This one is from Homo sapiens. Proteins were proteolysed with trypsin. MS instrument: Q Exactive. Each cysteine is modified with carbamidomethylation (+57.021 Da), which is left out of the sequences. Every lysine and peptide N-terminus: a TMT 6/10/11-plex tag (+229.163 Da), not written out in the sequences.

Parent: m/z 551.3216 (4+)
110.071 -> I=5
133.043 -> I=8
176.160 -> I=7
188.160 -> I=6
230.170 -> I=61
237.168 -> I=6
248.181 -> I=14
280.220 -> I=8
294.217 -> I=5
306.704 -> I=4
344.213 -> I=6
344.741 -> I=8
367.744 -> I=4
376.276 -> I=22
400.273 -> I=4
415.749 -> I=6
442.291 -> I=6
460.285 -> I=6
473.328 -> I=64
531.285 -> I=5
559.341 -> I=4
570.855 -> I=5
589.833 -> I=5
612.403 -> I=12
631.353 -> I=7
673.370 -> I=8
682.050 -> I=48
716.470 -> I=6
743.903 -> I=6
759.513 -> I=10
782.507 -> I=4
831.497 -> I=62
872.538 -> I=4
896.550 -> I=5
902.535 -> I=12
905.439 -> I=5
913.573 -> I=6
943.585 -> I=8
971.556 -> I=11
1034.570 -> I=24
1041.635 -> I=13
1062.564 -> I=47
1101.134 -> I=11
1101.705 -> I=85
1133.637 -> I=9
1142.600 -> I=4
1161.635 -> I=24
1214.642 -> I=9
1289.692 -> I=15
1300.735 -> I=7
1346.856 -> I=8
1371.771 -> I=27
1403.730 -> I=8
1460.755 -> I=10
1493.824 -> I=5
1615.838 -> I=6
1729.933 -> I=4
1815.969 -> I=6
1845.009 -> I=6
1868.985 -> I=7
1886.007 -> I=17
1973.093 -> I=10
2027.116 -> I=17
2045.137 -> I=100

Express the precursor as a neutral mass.
Applying (m/z − 1.00728) × 4 yields 2201.257 Da.

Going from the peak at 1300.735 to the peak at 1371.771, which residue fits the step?
The gap amounts to 71.036; the matching residue is alanine (A) at residue mass 71.037.

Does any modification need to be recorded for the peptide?
No, none to report.

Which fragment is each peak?
376.276 (y1); 473.328 (y2); 237.168 (y2++); 400.273 (y5++); 913.573 (y6); 1041.635 (y7); 570.855 (y8++); 1300.735 (y9); 1371.771 (y10); 743.903 (y11++); 1615.838 (y12); 294.217 (b1++); 716.470 (b2); 831.497 (b3); 902.535 (b4); 1062.564 (b5); 1161.635 (b6); 1289.692 (b7); 1403.730 (b8); 1460.755 (b9); 1729.933 (b11); 612.403 (y3-NH3); 306.704 (y3-NH3++); 782.507 (y5-NH3); 896.550 (y6-NH3); 1034.570 (a5); 1133.637 (a6); 133.043 (immonium C(cam)); 230.170 (intact tag)

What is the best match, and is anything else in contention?
1. KEDACVQNGLRPK 99%